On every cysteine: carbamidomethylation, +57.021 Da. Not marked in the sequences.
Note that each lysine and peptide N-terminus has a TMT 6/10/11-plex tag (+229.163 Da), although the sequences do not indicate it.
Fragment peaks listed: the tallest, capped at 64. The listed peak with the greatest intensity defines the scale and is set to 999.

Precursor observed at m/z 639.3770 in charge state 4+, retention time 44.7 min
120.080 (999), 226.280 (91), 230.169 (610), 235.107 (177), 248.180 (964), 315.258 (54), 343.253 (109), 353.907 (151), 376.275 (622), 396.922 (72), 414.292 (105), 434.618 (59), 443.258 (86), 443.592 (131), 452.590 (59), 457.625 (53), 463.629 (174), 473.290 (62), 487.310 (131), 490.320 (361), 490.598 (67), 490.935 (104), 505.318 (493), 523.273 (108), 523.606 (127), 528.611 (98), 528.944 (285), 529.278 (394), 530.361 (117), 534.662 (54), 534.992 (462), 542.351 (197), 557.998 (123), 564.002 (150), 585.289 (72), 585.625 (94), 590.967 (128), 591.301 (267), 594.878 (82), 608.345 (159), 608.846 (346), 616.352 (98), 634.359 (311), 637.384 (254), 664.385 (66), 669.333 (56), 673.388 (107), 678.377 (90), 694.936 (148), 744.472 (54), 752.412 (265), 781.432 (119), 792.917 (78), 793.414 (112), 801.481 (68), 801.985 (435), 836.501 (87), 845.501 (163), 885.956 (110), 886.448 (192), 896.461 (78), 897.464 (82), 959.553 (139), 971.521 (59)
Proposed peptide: KKDEISVDSLDFNK, firm
Mods: only the fixed ones
Elemental formula: C103[13C]16H196N22[15N]4O34
Theoretical neutral mass: 2553.4825 Da
Error: -1.4 ppm
Matched intensity: 45%
Backbone bonds with an ion: 11 of 13
Organism: Homo sapiens
Observed mass: 2553.479 Da
Residues whose order the peaks leave open: K1-D3
Annotation:
| m/z | ion |
|---|---|
| 120.080 | immonium F |
| 230.169 | tag ion |
| 353.907 | b3+++ |
| 376.275 | y1 |
| 396.922 | b4+++ |
| 434.618 | b5+++ |
| 463.629 | b6+++ |
| 473.290 | y2-NH3 |
| 490.320 | y2 |
| 530.361 | b3++ |
| 534.992 | b8+++ |
| 564.002 | b9+++ |
| 594.878 | b4++ |
| 637.384 | y3 |
| 694.936 | b6++ |
| 744.472 | b7++ |
| 752.412 | y4 |
| 801.985 | b8++ |
| 836.501 | b9-H2O++ |
| 845.501 | b9++ |
| 959.553 | b11++ |

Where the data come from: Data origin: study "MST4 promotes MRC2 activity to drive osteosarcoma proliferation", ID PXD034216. Sample origin: Homo sapiens. Experimental condition: strain: SaOS-2; material: osteosarcoma cells; tmt mix: MST4 overexpression and empty vector control, three replicates each. Cleavage enzyme: trypsin. Data were collected with HCD fragmentation on Orbitrap Fusion.